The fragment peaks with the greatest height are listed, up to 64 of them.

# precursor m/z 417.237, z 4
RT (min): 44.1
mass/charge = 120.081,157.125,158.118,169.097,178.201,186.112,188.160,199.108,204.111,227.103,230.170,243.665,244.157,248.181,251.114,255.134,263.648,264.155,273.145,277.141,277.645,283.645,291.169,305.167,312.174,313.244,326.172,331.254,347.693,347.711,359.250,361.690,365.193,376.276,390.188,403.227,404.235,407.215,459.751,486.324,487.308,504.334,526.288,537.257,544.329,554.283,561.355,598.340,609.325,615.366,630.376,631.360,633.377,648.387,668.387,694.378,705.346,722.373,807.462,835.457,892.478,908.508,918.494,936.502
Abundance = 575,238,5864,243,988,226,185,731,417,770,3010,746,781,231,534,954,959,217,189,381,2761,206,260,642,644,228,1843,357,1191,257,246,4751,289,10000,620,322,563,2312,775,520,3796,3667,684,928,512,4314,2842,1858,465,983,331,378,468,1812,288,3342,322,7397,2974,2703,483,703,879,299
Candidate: [+42.0106]-AHRFPALTPEQK[+229.1629]
Reliability: 0.99
Mods: acetylation on the N-terminus and a TMT 6/10/11-plex tag on K12 | Explained intensity: 72% | Bond coverage: 10 of 11 | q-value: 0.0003 | Protein: Fructose-bisphosphate aldolase B (Aldob, Q91Y97) | Protein positions: 2-13 | Order not shown by the fragments: A1-H2
Peak annotations:
- 120.08: imm F
- 169.10: int PA
- 199.11: int TP
- 204.11: b3++
- 227.10: int PE
- 230.17: whole tag
- 244.16: y2-NH3++
- 251.11: b2
- 277.65: b4++
- 326.17: b5++
- 359.25: y1-NH3
- 361.69: b6++
- 376.28: y1
- 390.19: b3-NH3
- 407.22: b3
- 459.75: b8-H2O++
- 486.32: y2-H2O
- 487.31: y2-NH3
- 504.33: y2
- 526.29: a4
- 537.26: b4-NH3
- 554.28: b4
- 609.33: int PALTPE
- 615.37: y3-H2O
- 633.38: y3
- 694.38: a6
- 705.35: b6-NH3
- 722.37: b6
- 807.46: a7
- 835.46: b7
- 908.51: a8
- 918.49: b8-H2O
- 936.50: b8

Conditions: Taxon: Mus musculus. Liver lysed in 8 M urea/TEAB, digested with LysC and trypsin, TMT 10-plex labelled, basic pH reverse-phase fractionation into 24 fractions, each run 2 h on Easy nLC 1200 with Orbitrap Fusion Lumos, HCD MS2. Experimental condition: run type: fraction series; material: liver; genotype: Hlcs floxed; time: 24 h fasted; tmt mix: eGFP-injected control and iCre-injected Hlcs liver knockout; fraction: 14. Peptides were produced with trypsin as the protease. Instrument: Orbitrap Fusion Lumos (fragmentation by HCD).